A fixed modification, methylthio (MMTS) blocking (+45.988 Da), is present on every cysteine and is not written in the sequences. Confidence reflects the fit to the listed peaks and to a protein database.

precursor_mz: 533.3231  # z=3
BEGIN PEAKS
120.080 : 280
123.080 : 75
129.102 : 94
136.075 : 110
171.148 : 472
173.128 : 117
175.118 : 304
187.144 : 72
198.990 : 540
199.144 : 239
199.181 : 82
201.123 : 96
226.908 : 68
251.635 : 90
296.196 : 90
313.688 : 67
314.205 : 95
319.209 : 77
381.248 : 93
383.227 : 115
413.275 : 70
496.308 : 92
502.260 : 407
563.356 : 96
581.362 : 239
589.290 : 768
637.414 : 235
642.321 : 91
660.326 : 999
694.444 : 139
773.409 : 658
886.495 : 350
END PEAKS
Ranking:
1. VVSLLSILIASPTER (99%)
Molecular formula: C72H128N18O22
Monoisotopic mass: 1596.9451 Da
Precursor mass error: +1.5 ppm
Cleavages seen: 7 of 14
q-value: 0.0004
Source protein: AP-2 complex subunit alpha (APL3, P38065)
Precursor neutral mass: 1596.947 Da
Order not fixed by the main ion series: S3-I7, P12-E14
Peak annotations: 171.148 a2+, 173.128 internal SL-CO, 175.118 y1+, 199.144 b2+, 201.123 internal SL, 251.635 y4++, 296.196 internal SLL-H2O, 314.205 internal SLL, 381.248 b4-H2O+, 413.275 internal VSLL, 502.260 y4+, 581.362 b6-H2O+, 589.290 y5+, 642.321 y6-H2O+, 660.326 y6+, 694.444 b7-H2O+, 773.409 y7+, 886.495 y8+

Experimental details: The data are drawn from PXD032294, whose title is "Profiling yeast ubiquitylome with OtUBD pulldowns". Sample species: Saccharomyces cerevisiae. Protease used: trypsin. Instrument for these spectra: Q Exactive.